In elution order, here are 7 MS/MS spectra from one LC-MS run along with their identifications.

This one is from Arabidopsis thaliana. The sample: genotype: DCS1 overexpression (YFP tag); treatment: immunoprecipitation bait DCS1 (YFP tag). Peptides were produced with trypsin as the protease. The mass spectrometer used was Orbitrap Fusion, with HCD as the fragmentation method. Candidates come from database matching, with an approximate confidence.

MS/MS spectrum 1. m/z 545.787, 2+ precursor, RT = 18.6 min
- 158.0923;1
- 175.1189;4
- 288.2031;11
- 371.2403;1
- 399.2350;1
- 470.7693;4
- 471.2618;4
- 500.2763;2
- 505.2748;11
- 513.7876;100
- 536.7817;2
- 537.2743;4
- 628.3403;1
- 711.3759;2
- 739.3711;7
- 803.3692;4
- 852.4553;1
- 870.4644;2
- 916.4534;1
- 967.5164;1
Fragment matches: y1-NH3 = 158.0923 | y1 = 175.1189 | y2 = 288.2031 | a3 = 371.2403 | b3 = 399.2350 | prec-CH4SO++ = 513.7876 | prec-H2O++ = 536.7817 | prec-NH3++ = 537.2743 | y5-CH4SO = 628.3403 | b6-CH4SO = 739.3711 | b6 = 803.3692 | b7-CH4SO = 852.4553 | y7-CH4SO = 870.4644 | b7 = 916.4534
Suggested sequence: RLEM[+15.9949]QELR - very likely
Modifications: oxidation on M4; Calculated mass: 1089.5601 Da; Neutral mass: 1089.559 Da; Residues the ladder does not order: R1-E3, M4-E6

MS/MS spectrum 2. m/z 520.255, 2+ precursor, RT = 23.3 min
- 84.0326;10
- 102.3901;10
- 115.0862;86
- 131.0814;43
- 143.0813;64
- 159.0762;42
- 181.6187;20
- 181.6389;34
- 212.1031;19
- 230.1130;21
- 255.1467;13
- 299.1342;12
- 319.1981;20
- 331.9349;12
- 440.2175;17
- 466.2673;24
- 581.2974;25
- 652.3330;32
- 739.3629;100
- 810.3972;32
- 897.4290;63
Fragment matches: a2 = 115.0862 | internal AS-CO = 131.0814 | b2 = 143.0813 | internal AS = 159.0762 | b3-H2O = 212.1031 | b3 = 230.1130 | y3 = 319.1981 | y9-H2O++ = 440.2175 | y4 = 466.2673 | y5 = 581.2974 | y6 = 652.3330 | y7 = 739.3629 | y8 = 810.3972 | y9 = 897.4290
Suggested sequence: AASASADFTAK - near certain
Modifications: none; Calculated mass: 1038.4982 Da; Neutral mass: 1038.495 Da; Residues the ladder does not order: T9-K11

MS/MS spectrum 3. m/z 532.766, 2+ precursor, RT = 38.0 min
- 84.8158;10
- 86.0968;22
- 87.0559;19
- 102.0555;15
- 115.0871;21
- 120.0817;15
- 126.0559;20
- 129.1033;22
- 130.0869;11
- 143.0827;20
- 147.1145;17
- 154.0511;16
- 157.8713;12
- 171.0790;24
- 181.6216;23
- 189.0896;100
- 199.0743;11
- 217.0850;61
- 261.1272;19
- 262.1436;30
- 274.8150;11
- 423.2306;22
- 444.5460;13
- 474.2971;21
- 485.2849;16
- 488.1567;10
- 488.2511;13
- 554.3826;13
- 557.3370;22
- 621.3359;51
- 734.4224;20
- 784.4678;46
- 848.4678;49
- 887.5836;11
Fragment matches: L/I immonium = 86.0968 | N immonium = 87.0559 | E immonium = 102.0555 | y1-H2O = 129.1033 | y1-NH3 = 130.0869 | y1 = 147.1145 | a2 = 189.0896 | b2-H2O = 199.0743 | b2 = 217.0850 | y2 = 262.1436 | y4 = 474.2971 | y5-CH4SO = 557.3370 | y5 = 621.3359 | y6 = 734.4224 | y7-CH4SO = 784.4678 | y7 = 848.4678
Suggested sequence: SENIM[+15.9949]LVDK - near certain
Modifications: oxidation on M5; Calculated mass: 1063.5220 Da; Neutral mass: 1063.517 Da; Residues the ladder does not order: S1-E2, L6-V7

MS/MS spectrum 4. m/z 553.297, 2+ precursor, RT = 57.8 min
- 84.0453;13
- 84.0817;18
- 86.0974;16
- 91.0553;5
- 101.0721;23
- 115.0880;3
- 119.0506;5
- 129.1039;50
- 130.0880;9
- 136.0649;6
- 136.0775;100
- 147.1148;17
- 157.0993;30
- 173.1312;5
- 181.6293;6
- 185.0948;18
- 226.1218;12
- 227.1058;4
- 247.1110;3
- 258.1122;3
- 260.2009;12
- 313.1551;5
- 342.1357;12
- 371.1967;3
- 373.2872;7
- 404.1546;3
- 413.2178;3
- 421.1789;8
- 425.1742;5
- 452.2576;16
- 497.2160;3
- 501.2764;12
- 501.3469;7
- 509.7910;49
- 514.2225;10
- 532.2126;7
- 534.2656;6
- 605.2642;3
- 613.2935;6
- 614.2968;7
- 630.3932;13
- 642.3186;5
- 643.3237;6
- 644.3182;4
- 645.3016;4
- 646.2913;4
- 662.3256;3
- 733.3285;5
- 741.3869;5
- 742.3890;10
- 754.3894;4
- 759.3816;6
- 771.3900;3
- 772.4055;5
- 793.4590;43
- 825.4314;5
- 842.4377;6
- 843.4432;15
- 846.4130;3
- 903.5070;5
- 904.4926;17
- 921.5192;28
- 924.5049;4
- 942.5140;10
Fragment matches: E-H2O immonium = 84.0453 | K-NH3 immonium = 84.0817 | L/I immonium = 86.0974 | Q immonium = 101.0721 | y1-H2O = 129.1039 | y1-NH3 = 130.0880 | Y immonium = 136.0775 | y1 = 147.1148 | a2 = 157.0993 | b2 = 185.0948 | internal PQ = 226.1218 | internal EQ = 258.1122 | y2 = 260.2009 | b3 = 313.1551 | internal EQL = 371.1967 | y3 = 373.2872 | internal QYE = 421.1789 | y7-H2O++ = 452.2576 | y8-NH3++ = 501.2764 | y4 = 501.3469 | y8++ = 509.7910 | internal YEQL = 534.2656 | b5 = 605.2642 | y5 = 630.3932 | internal PQYEQ = 646.2913 | b6 = 733.3285 | internal PQYEQL = 759.3816 | y6 = 793.4590 | b7 = 846.4130 | y7-H2O = 903.5070 | y7-NH3 = 904.4926 | y7 = 921.5192
Suggested sequence: SPQYEQLLK - near certain
Modifications: none; Calculated mass: 1104.5815 Da; Neutral mass: 1104.579 Da; Residues the ladder does not order: none

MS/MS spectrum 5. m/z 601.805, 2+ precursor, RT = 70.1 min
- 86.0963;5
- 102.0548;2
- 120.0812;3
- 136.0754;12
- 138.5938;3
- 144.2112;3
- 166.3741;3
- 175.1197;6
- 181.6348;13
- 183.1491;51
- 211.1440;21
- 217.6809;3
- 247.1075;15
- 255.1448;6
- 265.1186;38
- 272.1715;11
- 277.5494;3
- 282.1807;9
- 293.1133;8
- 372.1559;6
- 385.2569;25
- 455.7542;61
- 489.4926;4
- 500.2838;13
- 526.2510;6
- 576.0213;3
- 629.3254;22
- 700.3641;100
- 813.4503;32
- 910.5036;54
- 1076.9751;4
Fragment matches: L/I immonium = 86.0963 | a1 = 102.0548 | Y immonium = 136.0754 | y1 = 175.1197 | internal PI-CO = 183.1491 | internal PI = 211.1440 | y2-NH3 = 255.1448 | a2 = 265.1186 | y2 = 272.1715 | internal PIA = 282.1807 | b2 = 293.1133 | b3-H2O = 372.1559 | y3 = 385.2569 | y8++ = 455.7542 | y4 = 500.2838 | internal PIAED = 526.2510 | y5 = 629.3254 | y6 = 700.3641 | y7 = 813.4503 | y8 = 910.5036
Suggested sequence: EYPIAEDLPR - near certain
Modifications: none; Calculated mass: 1201.5979 Da; Neutral mass: 1201.595 Da; Residues the ladder does not order: E1-Y2

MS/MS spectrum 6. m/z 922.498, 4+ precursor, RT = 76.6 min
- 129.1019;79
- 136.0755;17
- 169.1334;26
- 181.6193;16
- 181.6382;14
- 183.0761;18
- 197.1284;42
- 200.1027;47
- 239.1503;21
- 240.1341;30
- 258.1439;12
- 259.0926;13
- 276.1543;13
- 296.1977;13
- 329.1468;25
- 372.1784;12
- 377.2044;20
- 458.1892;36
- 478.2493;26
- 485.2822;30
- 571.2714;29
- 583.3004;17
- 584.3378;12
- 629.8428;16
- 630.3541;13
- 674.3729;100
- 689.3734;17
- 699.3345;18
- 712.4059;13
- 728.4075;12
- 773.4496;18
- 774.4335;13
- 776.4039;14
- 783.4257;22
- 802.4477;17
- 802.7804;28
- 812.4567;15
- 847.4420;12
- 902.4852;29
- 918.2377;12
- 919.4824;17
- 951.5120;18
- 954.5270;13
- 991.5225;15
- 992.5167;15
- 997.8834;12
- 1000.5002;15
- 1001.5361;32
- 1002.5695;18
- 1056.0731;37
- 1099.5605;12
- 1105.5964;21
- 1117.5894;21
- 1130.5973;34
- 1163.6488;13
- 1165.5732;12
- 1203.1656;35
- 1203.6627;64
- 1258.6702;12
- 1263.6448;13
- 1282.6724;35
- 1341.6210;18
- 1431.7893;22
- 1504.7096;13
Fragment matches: y1-H2O = 129.1019 | internal VP-CO = 169.1334 | b2-NH3 = 183.0761 | internal VP = 197.1284 | b2 = 200.1027 | y2-H2O = 258.1439 | internal EE = 259.0926 | y2 = 276.1543 | internal VPV = 296.1977 | b3 = 329.1468 | internal EEI = 372.1784 | y3 = 377.2044 | b4 = 458.1892 | y4 = 478.2493 | b5 = 571.2714 | b11-H2O++ = 583.3004 | y11++ = 629.8428 | y6 = 674.3729 | b6 = 699.3345 | y7 = 773.4496 | y22+++ = 802.4477 | y22+++ 13C = 802.7804 | y8 = 902.4852 | prec-NH3++++ = 918.2377 | y18++ = 991.5225 | y9 = 1001.5361 | y10 = 1130.5973 | b11-H2O = 1165.5732 | y22++ = 1203.1656 | y22++ 13C = 1203.6627 | y11 = 1258.6702 | b12 = 1282.6724
Suggested sequence: AQEEIQKPTASVPVVKEETPAPVKEVEVPVTTEK - very likely
Modifications: none; Calculated mass: 3685.9666 Da; Neutral mass: 3685.963 Da; Residues the ladder does not order: A1-Q2, K7-V12, P13-K16, E17-V23, P29-V30, E33-K34

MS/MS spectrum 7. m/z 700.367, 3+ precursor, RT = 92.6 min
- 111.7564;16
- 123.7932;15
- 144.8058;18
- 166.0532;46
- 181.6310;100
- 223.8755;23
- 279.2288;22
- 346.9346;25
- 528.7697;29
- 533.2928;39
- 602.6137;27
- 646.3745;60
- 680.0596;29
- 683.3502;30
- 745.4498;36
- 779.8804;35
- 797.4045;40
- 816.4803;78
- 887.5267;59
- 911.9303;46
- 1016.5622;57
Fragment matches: y5 = 533.2928 | y6 = 646.3745 | y7 = 745.4498 | y8 = 816.4803 | y9 = 887.5267 | y10 = 1016.5622
Suggested sequence: EDKEKDPGAIEAAVLSGLEK - very likely
Modifications: none; Calculated mass: 2098.0794 Da; Neutral mass: 2098.079 Da; Residues the ladder does not order: E1-I10, S16-K20